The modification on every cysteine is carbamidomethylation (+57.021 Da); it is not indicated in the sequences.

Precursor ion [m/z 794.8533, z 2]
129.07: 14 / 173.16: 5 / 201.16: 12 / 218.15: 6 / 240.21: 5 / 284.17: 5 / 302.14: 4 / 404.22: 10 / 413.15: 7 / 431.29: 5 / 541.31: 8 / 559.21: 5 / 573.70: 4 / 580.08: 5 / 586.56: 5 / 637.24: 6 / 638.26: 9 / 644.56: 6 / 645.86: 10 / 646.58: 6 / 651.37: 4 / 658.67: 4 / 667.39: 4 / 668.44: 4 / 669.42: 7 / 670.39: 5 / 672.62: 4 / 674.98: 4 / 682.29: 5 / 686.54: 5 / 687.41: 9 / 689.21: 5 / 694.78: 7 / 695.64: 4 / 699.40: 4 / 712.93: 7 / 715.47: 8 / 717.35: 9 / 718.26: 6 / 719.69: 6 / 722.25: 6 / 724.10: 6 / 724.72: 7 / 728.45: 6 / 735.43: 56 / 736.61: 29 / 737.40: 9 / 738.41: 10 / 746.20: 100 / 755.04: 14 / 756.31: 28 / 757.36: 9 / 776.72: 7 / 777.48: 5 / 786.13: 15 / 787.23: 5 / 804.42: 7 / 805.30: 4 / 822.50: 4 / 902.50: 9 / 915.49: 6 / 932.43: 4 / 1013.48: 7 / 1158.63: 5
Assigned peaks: 746.20 = p-H3PO4(2+), 735.43 = y7, 736.61 = y7 iso1, 756.31 = b7-H3PO4, 786.13 = p-H2O(2+), 129.07 = y1-H2O, 201.16 = b2, 645.86 = y12-H3PO4(2+), 404.22 = y4, 638.26 = y6, 687.41 = b6, 717.35 = y7-H2O, 757.36 = b7-H3PO4 iso1, 902.50 = y8, 669.42 = b6-H2O, 804.42 = y8-H3PO4, 413.15 = b4-H2O, 1013.48 = y9-NH3, 218.15 = y2, 431.29 = b4, 173.16 = a2, 1158.63 = y10, 559.21 = b5, 284.17 = b3-H2O, 932.43 = y9-H3PO4, 302.14 = b3, 805.30 = y8-H3PO4 iso1
Suggested sequence: AETEKQS(+79.97)PPHGEAK, 99%
Elemental formula: C63H102N19O27P
Bonds covered: 9 of 13
Residues whose order the peaks leave open: A1-E2, P9-H10, G11-E12, A13-K14

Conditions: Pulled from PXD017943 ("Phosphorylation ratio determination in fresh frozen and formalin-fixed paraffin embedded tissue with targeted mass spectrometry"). Sampled organism(s): Homo sapiens. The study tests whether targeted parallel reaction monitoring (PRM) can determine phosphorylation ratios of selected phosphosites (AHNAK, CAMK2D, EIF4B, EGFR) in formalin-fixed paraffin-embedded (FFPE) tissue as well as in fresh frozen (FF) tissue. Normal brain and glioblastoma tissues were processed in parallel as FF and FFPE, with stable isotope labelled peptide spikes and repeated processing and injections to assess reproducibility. Sample details: material: fresh frozen brain tissue; clinical group: normal brain. Analysis was carried out on Orbitrap Fusion Lumos. The fragment scans are low resolution (about ±0.5 m/z).